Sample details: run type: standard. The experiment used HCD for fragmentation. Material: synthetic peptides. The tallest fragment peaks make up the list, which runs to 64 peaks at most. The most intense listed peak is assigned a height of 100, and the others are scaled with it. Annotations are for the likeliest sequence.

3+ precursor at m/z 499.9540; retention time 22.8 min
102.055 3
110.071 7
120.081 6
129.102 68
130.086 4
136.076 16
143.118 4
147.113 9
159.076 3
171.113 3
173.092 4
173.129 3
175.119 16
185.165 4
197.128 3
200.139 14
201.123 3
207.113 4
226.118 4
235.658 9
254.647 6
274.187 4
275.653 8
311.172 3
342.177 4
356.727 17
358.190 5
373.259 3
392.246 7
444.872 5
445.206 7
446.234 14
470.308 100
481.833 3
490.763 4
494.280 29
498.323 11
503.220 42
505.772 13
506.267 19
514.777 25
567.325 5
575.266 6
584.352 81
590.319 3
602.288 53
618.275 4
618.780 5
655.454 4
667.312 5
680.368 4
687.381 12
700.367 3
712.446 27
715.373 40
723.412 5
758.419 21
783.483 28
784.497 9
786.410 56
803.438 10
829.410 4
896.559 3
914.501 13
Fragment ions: 175.119 is y1 | 197.128 is PV internal | 200.139 is AK internal | 235.658 is y4^2 | 274.187 is y2 | 311.172 is NPV internal | 356.727 is y6^2 | 358.190 is b7^2 | 373.259 is y3 | 392.246 is y7^2 | 470.308 is y4 | 494.280 is p-NH3^3 | 498.323 is y9^2 | 503.220 is b5 | 505.772 is b10-H2O^2 | 506.267 is b10-NH3^2 | 514.777 is b10^2 | 567.325 is y5-NH3 | 584.352 is y5 | 602.288 is b6 | 687.381 is a7 | 712.446 is y6 | 715.373 is b7 | 758.419 is a8 | 783.483 is y7 | 786.410 is b8 | 896.559 is y8 | 914.501 is b9
Assignment: SRSGDVLAKNPVVR
Probability correct: 99%
Also possible: nothing close
Modified residues: none
Precursor mass error: -1.4 ppm
Matched intensity: 72%
Bonds covered: 9 of 13
Order taken from the database: S1-D5